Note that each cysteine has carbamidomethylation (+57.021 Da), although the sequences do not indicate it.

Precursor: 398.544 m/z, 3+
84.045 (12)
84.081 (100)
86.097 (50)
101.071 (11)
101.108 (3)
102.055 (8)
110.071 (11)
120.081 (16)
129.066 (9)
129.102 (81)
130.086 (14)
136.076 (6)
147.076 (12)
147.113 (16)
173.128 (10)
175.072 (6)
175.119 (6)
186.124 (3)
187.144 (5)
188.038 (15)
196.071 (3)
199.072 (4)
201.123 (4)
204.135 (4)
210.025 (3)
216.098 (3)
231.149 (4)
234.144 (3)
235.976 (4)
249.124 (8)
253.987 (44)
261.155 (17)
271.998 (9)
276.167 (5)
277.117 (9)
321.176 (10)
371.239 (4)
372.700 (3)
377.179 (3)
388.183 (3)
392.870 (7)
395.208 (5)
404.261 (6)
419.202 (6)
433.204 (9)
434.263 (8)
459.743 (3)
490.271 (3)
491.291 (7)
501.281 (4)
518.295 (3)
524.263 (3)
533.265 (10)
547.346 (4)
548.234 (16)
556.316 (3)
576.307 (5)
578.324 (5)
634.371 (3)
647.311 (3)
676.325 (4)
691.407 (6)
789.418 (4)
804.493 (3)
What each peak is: y1 147.113; y2 204.135; y3 261.155; y5 433.204; y6 548.234; y7 676.325; y8 789.418; y8²⁺ 395.208; y10²⁺ 533.265; b2 276.167; b4 518.295; b10²⁺ 524.263; y1-H2O 129.102; y1-NH3 130.086; y2-H2O 186.124; b3-NH3 388.183; b6-NH3²⁺ 372.700; a1 101.108; precursor-NH3³⁺ 392.870; immonium E-H2O 84.045; immonium K-NH3 84.081; immonium L/I 86.097; immonium E 102.055; immonium F 120.081
Peptide matches:
* KFELKDGN(+0.98)GGK - very high, 98%
Mods: deamidation on N8
Molecular formula: C52H84N14O18
Intensity explained: 59%
Bonds covered: 9 of 10
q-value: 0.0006
Measured neutral mass: 1192.610 Da

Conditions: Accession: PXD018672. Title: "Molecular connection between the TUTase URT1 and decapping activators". Sample origin: Arabidopsis thaliana. Peptides were produced with trypsin as the protease.